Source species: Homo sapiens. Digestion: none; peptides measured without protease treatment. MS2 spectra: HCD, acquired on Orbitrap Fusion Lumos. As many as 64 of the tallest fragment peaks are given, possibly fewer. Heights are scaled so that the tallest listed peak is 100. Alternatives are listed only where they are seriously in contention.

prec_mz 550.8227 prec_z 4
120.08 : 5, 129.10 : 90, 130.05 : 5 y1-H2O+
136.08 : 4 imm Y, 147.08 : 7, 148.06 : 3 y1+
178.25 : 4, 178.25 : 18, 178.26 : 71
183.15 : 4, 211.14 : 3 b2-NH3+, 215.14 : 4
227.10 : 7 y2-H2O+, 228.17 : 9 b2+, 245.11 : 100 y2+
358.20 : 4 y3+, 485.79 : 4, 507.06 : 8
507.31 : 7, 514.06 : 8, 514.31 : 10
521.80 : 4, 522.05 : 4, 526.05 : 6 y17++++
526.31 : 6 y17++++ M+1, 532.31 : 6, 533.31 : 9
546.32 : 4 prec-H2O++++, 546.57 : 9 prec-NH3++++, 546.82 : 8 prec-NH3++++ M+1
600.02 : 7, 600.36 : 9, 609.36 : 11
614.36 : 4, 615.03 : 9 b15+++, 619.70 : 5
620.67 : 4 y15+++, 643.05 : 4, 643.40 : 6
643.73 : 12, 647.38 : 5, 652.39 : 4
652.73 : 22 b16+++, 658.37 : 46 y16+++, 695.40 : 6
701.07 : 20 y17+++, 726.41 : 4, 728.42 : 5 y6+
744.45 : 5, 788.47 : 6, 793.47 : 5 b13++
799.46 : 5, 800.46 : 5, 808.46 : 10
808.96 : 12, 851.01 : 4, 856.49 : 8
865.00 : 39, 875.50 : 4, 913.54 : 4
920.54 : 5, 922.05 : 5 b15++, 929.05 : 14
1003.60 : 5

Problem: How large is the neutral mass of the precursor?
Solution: M = (m/z − 1.00728) × 4 = 2199.262 Da.

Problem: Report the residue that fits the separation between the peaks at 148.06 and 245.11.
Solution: The residue matching the gap of 97.05 is proline (P), residue mass 97.05.

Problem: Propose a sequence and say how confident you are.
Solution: VKLERLYLSKNQLKELPE (0.99)